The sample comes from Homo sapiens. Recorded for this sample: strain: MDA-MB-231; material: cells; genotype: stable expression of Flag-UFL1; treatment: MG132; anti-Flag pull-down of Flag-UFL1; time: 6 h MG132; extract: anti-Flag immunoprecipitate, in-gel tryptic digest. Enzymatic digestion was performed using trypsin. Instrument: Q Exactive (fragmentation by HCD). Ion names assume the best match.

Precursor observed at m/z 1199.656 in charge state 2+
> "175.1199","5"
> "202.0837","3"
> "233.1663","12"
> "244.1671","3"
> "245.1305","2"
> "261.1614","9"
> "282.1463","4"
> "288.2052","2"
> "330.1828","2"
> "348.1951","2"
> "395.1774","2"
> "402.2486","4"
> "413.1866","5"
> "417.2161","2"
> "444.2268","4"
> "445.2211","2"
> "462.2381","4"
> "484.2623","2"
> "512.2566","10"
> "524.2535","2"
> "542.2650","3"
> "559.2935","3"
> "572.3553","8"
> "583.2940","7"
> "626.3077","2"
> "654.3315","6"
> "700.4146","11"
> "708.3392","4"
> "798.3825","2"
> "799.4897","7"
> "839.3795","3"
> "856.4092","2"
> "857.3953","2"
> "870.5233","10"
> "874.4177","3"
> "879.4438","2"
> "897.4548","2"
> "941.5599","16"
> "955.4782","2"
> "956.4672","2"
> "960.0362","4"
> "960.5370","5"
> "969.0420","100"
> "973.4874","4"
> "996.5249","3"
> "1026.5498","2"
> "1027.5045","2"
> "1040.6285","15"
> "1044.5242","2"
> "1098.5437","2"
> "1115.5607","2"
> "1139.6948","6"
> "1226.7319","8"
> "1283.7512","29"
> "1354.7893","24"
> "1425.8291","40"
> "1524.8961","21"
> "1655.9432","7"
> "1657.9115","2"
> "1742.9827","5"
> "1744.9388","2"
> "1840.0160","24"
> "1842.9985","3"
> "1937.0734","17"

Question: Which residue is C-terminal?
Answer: Arginine, i.e. R.

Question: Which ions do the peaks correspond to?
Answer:
y1 175.1199
SN internal 202.0837
a2 233.1663
b2 261.1614
PPS internal 282.1463
y2 288.2052
b3-H2O 330.1828
b3 348.1951
y3 402.2486
PPSM internal 413.1866
b4-H2O 444.2268
b4 462.2381
PPSMV internal 512.2566
b5-NH3 542.2650
b5 559.2935
y5 572.3553
PPSMVA internal 583.2940
y6 700.4146
y7 799.4897
b8-H2O 856.4092
b8-NH3 857.3953
y8 870.5233
b8 874.4177
y9 941.5599
b9-H2O 955.4782
b9-NH3 956.4672
y20-H2O(2+) 960.0362
y20-NH3(2+) 960.5370
y20(2+) 969.0420
b9 973.4874
b10-NH3 1027.5045
y10 1040.6285
b10 1044.5242
b11-NH3 1098.5437
b11 1115.5607
y11 1139.6948
y12 1226.7319
y13 1283.7512
y14 1354.7893
y15 1425.8291
y16 1524.8961
y17 1655.9432
y18 1742.9827
y19 1840.0160
y20 1937.0734

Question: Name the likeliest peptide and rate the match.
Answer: FISNPPSMVAAGSVVAAVQGLNLR
Assignment confidence: firm

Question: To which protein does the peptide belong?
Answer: G1/S-specific cyclin-D1 (CCND1, P24385), residues 195 to 218.

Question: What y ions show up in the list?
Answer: y1, y2, y3, y5, y6, y7, y8, y9, y10, y11, y12, y13, y14, y15, y16, y17, y18, y19 and y20.

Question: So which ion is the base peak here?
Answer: The peak at m/z 969.0420 belongs to y20(2+), i.e. the last 20 residues (PPSMVAAGSVVAAVQGLNLR), charge 2+.

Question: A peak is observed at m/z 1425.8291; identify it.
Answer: m/z 1425.8291 is y15: the last 15 residues (AAGSVVAAVQGLNLR), charge 1+.